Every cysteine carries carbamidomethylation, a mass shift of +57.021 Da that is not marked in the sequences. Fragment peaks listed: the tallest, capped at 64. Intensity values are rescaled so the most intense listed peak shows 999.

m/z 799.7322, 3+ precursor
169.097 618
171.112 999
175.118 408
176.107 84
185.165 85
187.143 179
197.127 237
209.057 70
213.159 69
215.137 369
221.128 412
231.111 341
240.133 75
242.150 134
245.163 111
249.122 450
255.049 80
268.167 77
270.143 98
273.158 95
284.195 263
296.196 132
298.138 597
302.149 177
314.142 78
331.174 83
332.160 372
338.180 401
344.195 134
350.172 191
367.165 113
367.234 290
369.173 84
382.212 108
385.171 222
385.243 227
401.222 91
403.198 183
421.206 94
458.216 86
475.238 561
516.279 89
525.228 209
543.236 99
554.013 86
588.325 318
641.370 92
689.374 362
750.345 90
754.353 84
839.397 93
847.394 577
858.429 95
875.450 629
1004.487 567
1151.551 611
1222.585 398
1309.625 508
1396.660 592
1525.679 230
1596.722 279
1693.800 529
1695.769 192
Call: AVLTFTAPAESSAFEWTLHYR
Match confidence: 0.99
Other possibilities: nothing close
Mods: none | Intensity explained: 84% | Bonds covered: 17 of 20 | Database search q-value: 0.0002 | Protein's organism: Nitrospira moscoviensis | Measured neutral mass: 2396.175 Da | Order taken from the database: A1-V2, F5-A7
Peak assignments: 169.10 internal AP | 171.11 b2 | 175.12 y1 | 185.17 internal VL-CO | 187.14 internal LT-CO | 197.13 internal LT-H2O | 213.16 internal VL | 215.14 internal LT | 221.13 internal TF-CO | 231.11 internal TF-H2O | 240.13 internal APA | 249.12 internal TF | 270.14 internal TAP | 284.20 b3 | 298.14 internal PAE | 332.16 internal TFT-H2O | 338.18 y2 | 350.17 internal TFT | 367.23 b4-H2O | 369.17 internal APAE | 385.17 internal PAES | 385.24 b4 | 421.21 internal TFTA | 458.22 y3-NH3 | 475.24 y3 | 543.24 internal PAESSA | 588.33 y4 | 689.37 y5 | 754.35 y12-H2O++ | 847.39 y14++ | 858.43 y6-NH3 | 875.45 y6 | 1004.49 y7 | 1151.55 y8 | 1222.59 y9 | 1309.63 y10 | 1396.66 y11 | 1525.68 y12 | 1596.72 y13 | 1693.80 y14

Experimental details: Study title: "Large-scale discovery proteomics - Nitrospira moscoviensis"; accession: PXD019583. Sample source (organism): Nitrospira moscoviensis. Sample details: run type: fraction series; strain: M-1; genome: NZ_CP011801.1; material: cells; medium: NOB mineral salts medium with nitrite; setting: membrane bioreactor, steady state; extract: soluble protein fraction, high pH reversed-phase fractionated; fraction: high pH fraction 7. The sample was digested using trypsin. MS/MS acquired on Q Exactive.